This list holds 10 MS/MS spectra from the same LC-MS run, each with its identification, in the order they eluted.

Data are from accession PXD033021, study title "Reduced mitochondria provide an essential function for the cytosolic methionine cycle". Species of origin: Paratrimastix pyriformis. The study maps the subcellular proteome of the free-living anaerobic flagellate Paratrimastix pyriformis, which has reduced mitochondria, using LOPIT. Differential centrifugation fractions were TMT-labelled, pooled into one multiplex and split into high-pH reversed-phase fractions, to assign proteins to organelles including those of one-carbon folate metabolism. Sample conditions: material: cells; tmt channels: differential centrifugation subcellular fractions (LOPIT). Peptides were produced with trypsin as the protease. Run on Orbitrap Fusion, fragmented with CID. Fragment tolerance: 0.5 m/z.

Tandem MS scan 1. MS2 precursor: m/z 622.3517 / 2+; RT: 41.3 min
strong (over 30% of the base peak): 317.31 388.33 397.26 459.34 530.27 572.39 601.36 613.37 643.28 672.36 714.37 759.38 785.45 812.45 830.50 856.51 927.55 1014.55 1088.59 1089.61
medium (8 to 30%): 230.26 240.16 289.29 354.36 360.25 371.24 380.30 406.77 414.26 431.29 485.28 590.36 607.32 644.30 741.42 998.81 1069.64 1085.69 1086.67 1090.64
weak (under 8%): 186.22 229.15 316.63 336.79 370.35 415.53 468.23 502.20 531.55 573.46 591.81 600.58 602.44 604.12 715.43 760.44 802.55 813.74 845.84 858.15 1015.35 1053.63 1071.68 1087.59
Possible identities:
#1 [+229.1629]-SAAAAASAPAAR: 0.99
Monoisotopic mass: 1242.6883 Da
Precursor mass error: +0.4 ppm
Source protein: U3 small nucleolar RNA-associated protein 7 (PAPYR_2319, A0ABQ8USG7)
Stretches of unproven order: P9-A11
Peak identities: y4 at 414.26, y5 +A at 485.28, y6 +S at 572.39, y7 +A at 643.28, y8 +A at 714.37, y9 +A at 785.45, y10 +A at 856.51, y11 +A at 927.55, b2 +[+229.1629]-SA at 388.33, b3 +A at 459.34, b4 +A at 530.27, b5 +A at 601.36, b6 +A at 672.36, b7 +S at 759.38, b8 +A at 830.50, b11 +PAA at 1069.64, y2-NH3 at 229.15, y4-NH3 at 397.26, y5-NH3 at 468.23, b2-H2O at 370.35, b2-NH3 at 371.24, b7-H2O at 741.42, b8-H2O at 812.45, a1 at 289.29, a2 at 360.25, a3 at 431.29, a8 at 802.55, y3 or b1 at 317.31, precursor-H2O++ at 613.37, b5 M+1 at 602.44, y7 M+1 at 644.30, y8 M+1 at 715.43, b7 M+1 at 760.44

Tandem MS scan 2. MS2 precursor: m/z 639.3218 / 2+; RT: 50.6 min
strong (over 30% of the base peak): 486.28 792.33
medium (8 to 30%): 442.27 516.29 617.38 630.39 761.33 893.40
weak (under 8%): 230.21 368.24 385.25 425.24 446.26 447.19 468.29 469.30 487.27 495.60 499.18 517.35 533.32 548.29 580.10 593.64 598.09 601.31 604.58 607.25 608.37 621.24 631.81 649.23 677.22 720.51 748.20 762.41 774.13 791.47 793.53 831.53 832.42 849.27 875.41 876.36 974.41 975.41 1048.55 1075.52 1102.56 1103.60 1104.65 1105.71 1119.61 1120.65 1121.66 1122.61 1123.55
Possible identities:
#1 [+229.1629]-GTC[+57.0215]Q[+0.9840]DTPLR: 0.98
Monoisotopic mass: 1276.6284 Da
Precursor mass error: +0.5 ppm
Source protein: Membrane-associated protein (PAPYR_1043, A0ABQ8UVC9)
Stretches of unproven order: G1-Q4, P7-L8
Peak identities: y3 +PLR at 385.25, y4 +T at 486.28, y5 +D at 601.31, b4 at 677.22, b5 +D at 792.33, b6 +T at 893.40, b8 +PL at 1103.60, y3-NH3 at 368.24, b6-H2O at 875.41, precursor-H2O++ at 630.39, y4 M+1 at 487.27, b8 M+1 at 1104.65

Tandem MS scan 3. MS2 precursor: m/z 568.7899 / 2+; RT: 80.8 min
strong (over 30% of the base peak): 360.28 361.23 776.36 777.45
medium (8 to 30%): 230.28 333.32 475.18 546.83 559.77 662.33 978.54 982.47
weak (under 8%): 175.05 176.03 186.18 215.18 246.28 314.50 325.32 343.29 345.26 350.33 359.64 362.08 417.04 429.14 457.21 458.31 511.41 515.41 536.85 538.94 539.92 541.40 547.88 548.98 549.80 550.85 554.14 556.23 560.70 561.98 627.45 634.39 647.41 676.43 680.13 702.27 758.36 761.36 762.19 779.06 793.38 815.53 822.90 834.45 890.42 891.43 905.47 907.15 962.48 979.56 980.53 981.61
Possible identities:
#1 [+229.1629]-MPGFN[+0.9840]GAGR: 0.99
Monoisotopic mass: 1135.5647 Da
Precursor mass error: +0.5 ppm
Source protein: EGF domain-specific O-linked N-acetylglucosamine transferase (PAPYR_4197, A0ABQ8UQH9)
Stretches of unproven order: P2-G3
Peak identities: y1 +R at 175.05, y4 +GAG at 360.28, y5 +N[+0.9840] at 475.18, y8 +PGF at 776.36, b3 +[+229.1629]-MPG at 515.41, b4 +F at 662.33, b5 +N[+0.9840] at 777.45, b6 +G at 834.45, b7 +A at 905.47, b8 +G at 962.48, y2-NH3 at 215.18, y4-NH3 at 343.29, y5-H2O at 457.21, y8-H2O at 758.36, a1 at 333.32, a4 at 634.39, precursor-H2O++ at 559.77

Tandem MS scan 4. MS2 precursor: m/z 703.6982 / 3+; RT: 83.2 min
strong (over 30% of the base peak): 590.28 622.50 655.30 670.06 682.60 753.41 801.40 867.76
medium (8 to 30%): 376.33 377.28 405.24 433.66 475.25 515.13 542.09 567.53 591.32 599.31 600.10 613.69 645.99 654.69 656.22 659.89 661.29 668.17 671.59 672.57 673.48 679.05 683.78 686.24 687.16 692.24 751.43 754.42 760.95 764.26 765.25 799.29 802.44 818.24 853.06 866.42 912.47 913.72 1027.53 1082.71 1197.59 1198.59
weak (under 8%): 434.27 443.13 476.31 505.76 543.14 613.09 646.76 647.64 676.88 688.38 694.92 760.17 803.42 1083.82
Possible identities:
#1 [+229.1629]-NQAGSNPEN[+0.9840]TIYDVK[+229.1629]: 0.85
Monoisotopic mass: 2108.0792 Da
Precursor mass error: -3.0 ppm
Source protein: Luminal-binding protein 4 (PAPYR_3039, A0ABQ8UTB7)
Stretches of unproven order: N1-S5, P7-E8, N9-T10
Peak identities: y1 +K[+229.1629] at 376.33, y2 +V at 475.25, y3 +D at 590.28, y4 +Y at 753.41, y5 +I at 866.42, y5++ at 433.66, y7 +N[+0.9840]T at 1082.71, y7++ at 542.09, y9++ +PE at 655.30, b5 at 687.16, b6 +N at 801.40, b8 +PE at 1027.53, b10++ +N[+0.9840]T at 622.50, b11++ +I at 679.05, b12++ +Y at 760.17, b14++ +DV at 867.76, b12-H2O++ at 751.43, y1 M+1 at 377.28, y2 M+1 at 476.31, y3 M+1 at 591.32, y4 M+1 at 754.42, b6 M+1 at 802.44, y7 M+1 at 1083.82

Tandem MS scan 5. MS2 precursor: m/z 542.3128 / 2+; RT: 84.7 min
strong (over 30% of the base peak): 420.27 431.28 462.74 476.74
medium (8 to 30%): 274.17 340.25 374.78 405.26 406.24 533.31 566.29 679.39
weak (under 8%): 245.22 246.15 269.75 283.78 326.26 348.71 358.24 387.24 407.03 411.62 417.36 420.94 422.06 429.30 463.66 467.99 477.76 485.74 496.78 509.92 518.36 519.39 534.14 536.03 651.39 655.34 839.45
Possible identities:
#1 [+229.1629]-QAHLC[+57.0215]IL: 0.99
Monoisotopic mass: 1082.6109 Da
Precursor mass error: +0.1 ppm
Source protein: 40S ribosomal protein S12 (PAPYR_5805, A0ABQ8UL29)
Stretches of unproven order: none
Peak identities: y2 +IL at 245.22, y3 +C[+57.0215] at 405.26, y4 +L at 518.36, b1 +[+229.1629]-Q at 358.24, b2 +A at 429.30, b3 +H at 566.29, b4 +L at 679.39, b4++ at 340.25, b5 +C[+57.0215] at 839.45, b5++ at 420.27, b6++ +I at 476.74, y3-H2O at 387.24, precursor-H2O++ at 533.31

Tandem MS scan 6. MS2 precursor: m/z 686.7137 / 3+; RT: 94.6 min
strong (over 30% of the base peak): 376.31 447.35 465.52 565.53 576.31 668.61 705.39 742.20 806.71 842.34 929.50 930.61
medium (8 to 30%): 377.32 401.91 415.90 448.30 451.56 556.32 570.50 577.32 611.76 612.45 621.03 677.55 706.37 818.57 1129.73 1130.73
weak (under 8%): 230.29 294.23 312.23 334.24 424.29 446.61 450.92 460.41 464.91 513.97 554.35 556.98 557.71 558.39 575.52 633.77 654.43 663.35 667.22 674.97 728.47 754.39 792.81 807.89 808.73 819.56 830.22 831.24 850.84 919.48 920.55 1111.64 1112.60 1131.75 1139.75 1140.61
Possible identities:
#1 [+229.1629]-GHAGDYVPLTLEEAK[+229.1629]: 0.99
Monoisotopic mass: 2057.1199 Da
Precursor mass error: -0.3 ppm
Source protein: fructose-bisphosphate aldolase (FBA, A0SNW9)
Stretches of unproven order: G1-H2, A3-D5
Peak identities: y1 +K[+229.1629] at 376.31, y2 +A at 447.35, y3 +E at 576.31, y4 +E at 705.39, y5 +L at 818.57, y6 +T at 919.48, y6++ at 460.41, y8 +PL at 1129.73, y8++ at 565.53, b2 +[+229.1629]-GH at 424.29, b5++ +AGD at 334.24, b6++ +Y at 415.90, b7 +V at 929.50, b7++ at 465.52, b8++ +P at 513.97, b9 +L at 1139.75, b9++ at 570.50, b10++ +T at 621.03, b11++ +L at 677.55, b12++ +E at 742.20, b13++ +E at 806.71, b14++ +A at 842.34, y3-H2O at 558.39, y8-H2O++ at 556.32, b10-H2O++ at 611.76, b11-H2O++ at 668.61, y1 M+1 at 377.32, y2 M+1 at 448.30, y3 M+1 at 577.32, y4 M+1 at 706.37, y5 M+1 at 819.56, b7 M+1 at 930.61, y8 M+1 at 1130.73

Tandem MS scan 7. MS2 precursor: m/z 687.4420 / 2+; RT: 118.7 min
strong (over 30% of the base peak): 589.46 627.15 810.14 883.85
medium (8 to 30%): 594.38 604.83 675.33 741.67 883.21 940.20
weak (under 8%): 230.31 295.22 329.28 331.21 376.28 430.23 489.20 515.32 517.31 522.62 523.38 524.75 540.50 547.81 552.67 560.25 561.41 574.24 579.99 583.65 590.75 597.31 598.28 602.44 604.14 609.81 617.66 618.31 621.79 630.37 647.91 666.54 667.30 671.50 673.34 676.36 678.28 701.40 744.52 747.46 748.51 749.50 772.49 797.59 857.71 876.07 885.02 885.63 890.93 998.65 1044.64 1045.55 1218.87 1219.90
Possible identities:
#1 [+229.1629]-EASLAALLK[+229.1629]: 0.85
Monoisotopic mass: 1372.8695 Da
Precursor mass error: -0.1 ppm
Source protein: E3 ubiquitin-protein ligase HERC2 (PAPYR_6903, A0ABQ8UH86)
Stretches of unproven order: E1-A2
Peak identities: y1 +K[+229.1629] at 376.28, y3 +LL at 602.44, b2 +[+229.1629]-EA at 430.23, b3 +S at 517.31, b4 +L at 630.37, b5 +A at 701.40, b6 +A at 772.49, b7 +L at 885.63, a1 at 331.21

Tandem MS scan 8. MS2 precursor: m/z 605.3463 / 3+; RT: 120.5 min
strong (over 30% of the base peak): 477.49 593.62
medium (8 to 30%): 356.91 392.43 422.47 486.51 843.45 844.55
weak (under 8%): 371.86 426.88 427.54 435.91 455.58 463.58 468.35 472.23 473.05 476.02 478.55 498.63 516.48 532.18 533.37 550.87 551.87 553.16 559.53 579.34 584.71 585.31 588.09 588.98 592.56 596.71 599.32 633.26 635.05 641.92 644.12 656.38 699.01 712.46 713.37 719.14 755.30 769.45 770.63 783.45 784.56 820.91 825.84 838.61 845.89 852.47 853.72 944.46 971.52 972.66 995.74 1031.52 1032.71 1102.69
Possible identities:
#1 [+229.1629]-AGQLLASTPLTDIER: 0.99
Monoisotopic mass: 1813.0148 Da
Precursor mass error: +1.2 ppm
Source protein: E3 ubiquitin-protein ligase HERC2 (PAPYR_6903, A0ABQ8UH86)
Stretches of unproven order: A1-L5, P9-T11, D12-R15
Peak identities: y7 at 843.45, y7++ at 422.47, b5 at 712.46, b5++ at 356.91, b6 +A at 783.45, b6++ at 392.43, b7++ +S at 435.91, b8 +T at 971.52, b8++ at 486.51, b11++ +PLT at 641.92, b7-H2O at 852.47, b7-H2O++ at 426.88, b8-H2O++ at 477.49, b5 M+1 at 713.37, b6 M+1 at 784.56, y7 M+1 at 844.55

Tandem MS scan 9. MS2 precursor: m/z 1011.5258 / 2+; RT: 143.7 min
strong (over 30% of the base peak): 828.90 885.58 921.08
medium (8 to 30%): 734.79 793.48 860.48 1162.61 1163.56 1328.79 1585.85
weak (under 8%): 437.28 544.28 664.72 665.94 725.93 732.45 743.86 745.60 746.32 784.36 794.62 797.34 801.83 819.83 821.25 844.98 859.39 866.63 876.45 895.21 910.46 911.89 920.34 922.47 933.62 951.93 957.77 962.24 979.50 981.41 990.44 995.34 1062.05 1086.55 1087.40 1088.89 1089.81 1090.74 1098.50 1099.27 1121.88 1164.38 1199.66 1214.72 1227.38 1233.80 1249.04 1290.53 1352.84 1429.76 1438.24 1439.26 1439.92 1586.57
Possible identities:
#1 [+229.1629]-QWSTQPELETGVALAY: 0.90
Monoisotopic mass: 2021.0309 Da
Precursor mass error: +3.1 ppm
Source protein: Flavo-diiron protein FprA1 (PAPYR_9608, A0ABQ8UF57)
Stretches of unproven order: Q1-W2, S3-T4, P6-E7, G11-V12, A13-Y16
Peak identities: y4 at 437.28, y11 at 1162.61, b2 +[+229.1629]-QW at 544.28, b4 +ST at 732.45, b5 +Q at 860.48, b7 +PE at 1086.55, b8 +L at 1199.66, b9 +E at 1328.79, b10 +T at 1429.76, b12 +GV at 1585.85, b7 M+1 at 1087.40, y11 M+1 at 1163.56

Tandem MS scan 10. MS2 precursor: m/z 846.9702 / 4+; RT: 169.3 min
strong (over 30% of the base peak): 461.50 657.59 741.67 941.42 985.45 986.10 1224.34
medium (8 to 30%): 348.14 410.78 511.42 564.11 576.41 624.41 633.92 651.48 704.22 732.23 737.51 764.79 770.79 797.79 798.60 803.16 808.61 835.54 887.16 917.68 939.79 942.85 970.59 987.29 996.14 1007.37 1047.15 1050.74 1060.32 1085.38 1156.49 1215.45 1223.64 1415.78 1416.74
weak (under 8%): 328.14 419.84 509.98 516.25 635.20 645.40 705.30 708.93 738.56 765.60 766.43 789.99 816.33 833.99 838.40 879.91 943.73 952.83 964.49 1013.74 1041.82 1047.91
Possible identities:
#1 [+229.1629]-APILITTPMVQSMK[+229.1629]PGSVIVDLASETGGN: 0.90
Monoisotopic mass: 3383.8450 Da
Precursor mass error: +2.0 ppm
Source protein: NAD(P) transhydrogenase, mitochondrial (PAPYR_8461, B0F474)
Stretches of unproven order: A1-I3, P8-V10, P15-L22, S24-E25, T26-N29
Peak identities: y4 at 348.14, y6 +SE at 564.11, y7 +A at 635.20, y15 at 1415.78, y16++ +K[+229.1629] at 887.16, y17++ +M at 952.83, y18++ +S at 996.14, y19++ +Q at 1060.32, y22++ +PMV at 1223.64, b3 +[+229.1629]-API at 511.42, b4 +L at 624.41, b5 +I at 737.51, b6 +T at 838.40, b7 +T at 939.79, b12++ at 741.67, b14++ +MK[+229.1629] at 985.45, y12-H2O at 1156.49, b5 M+1 at 738.56, y15 M+1 at 1416.74